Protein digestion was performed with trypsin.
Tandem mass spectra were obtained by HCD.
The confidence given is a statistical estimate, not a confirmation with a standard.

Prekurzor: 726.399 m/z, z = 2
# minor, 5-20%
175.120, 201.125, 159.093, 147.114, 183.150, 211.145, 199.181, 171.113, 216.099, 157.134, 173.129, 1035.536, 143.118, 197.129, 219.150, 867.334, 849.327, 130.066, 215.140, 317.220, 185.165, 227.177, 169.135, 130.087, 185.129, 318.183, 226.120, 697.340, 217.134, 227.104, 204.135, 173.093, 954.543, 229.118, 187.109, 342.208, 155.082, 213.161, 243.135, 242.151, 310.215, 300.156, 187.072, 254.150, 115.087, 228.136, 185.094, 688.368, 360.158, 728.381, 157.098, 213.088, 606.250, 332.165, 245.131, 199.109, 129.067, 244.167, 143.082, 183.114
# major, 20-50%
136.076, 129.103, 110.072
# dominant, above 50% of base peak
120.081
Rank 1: IGFVDDVEFILGK
Confidence: probable
Runners-up: none found
Mods: none | Formula: C69H106N14O20 | Calculated monoisotopic mass: 1450.7708 Da | Intensity explained: 31% | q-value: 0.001 | Residues whose order the peaks leave open: I1-G2, D5-I10
Fragment annotation: immonium F at 120.081, y1-H2O+ at 129.103, y1-NH3+ at 130.087, a2+ at 143.118, y1+ at 147.114, b2+ at 171.113, y2-NH3+ at 187.109, y2+ at 204.135, y3+ at 317.220, b3+ at 318.183, y9+ at 1035.536